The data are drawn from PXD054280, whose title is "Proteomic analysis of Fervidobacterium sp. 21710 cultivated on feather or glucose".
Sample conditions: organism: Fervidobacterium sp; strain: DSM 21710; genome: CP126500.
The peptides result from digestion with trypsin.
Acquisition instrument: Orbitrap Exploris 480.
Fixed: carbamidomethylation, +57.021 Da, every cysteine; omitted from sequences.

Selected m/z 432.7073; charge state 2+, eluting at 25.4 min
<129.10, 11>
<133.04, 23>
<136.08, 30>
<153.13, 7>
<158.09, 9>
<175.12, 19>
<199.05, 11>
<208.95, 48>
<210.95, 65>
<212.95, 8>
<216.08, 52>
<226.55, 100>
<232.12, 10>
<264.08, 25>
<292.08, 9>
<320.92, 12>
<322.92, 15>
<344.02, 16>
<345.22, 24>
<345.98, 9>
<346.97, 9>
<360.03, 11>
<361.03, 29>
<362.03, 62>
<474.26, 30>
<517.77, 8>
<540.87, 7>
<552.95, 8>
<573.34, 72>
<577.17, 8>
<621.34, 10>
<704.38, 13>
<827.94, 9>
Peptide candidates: {"CMVEVAR": 0.99}
Modified residues: only the fixed ones; Molecular formula: C34H61N11O11S2; Calculated monoisotopic mass: 863.3993 Da; Error: +0.8 ppm; Share of listed intensity explained: 29%; Cleavages seen: 5 of 6; Measured neutral mass: 863.400 Da
Fragment ions: [(133.04, "a1"), (158.09, "y1-NH3"), (175.12, "y1"), (264.08, "a2"), (292.08, "b2"), (345.22, "y3"), (474.26, "y4"), (573.34, "y5"), (704.38, "y6")]